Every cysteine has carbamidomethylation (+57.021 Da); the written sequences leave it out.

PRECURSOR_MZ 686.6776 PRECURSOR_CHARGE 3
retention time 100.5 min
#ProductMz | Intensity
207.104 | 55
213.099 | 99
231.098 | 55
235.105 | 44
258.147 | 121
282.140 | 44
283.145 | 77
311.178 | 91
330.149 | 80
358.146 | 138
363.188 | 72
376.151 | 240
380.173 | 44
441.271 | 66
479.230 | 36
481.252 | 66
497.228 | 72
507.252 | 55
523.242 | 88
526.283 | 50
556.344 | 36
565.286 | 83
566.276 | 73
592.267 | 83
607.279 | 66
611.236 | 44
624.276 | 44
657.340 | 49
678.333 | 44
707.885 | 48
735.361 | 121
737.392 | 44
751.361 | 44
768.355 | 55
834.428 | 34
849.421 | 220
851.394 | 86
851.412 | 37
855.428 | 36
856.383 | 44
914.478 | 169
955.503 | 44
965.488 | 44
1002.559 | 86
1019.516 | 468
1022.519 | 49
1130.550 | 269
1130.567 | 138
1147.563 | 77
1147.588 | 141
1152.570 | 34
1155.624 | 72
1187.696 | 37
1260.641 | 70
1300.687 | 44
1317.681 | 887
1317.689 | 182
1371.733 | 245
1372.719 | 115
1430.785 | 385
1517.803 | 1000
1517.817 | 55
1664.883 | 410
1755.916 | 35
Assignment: ETYFSIGLQGINKEDSEK
Confidence: 0.90
Could also be: none in contention
Elemental formula: C90H140N22O33; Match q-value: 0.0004; Observed mass: 2057.011 Da; Residues whose order the peaks leave open: E1-T2, G10-N12, K13-D15, S16-K18
Annotated peaks: 231.10 (b2), 258.15 (y2-18), 363.19 (y3), 376.15 (b3-18), 565.29 (y10-18(2+)), 735.36 (y6), 914.48 (y16(2+)), 1019.52 (y9), 1130.55 (y10-17), 1147.56 (y10), 1260.64 (y11), 1317.68 (y12), 1430.79 (y13), 1517.80 (y14), 1664.88 (y15)

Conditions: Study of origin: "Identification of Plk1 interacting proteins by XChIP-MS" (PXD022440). The sample analysed here came from Xenopus laevis. Conditions of this sample: material: chromatin immunoprecipitate from sperm nuclei replicated in egg extract; extract: formaldehyde cross-linked chromatin immunoprecipitation, in-gel tryptic digest. Cleaved with trypsin. Note that the instrument was TripleTOF 4600.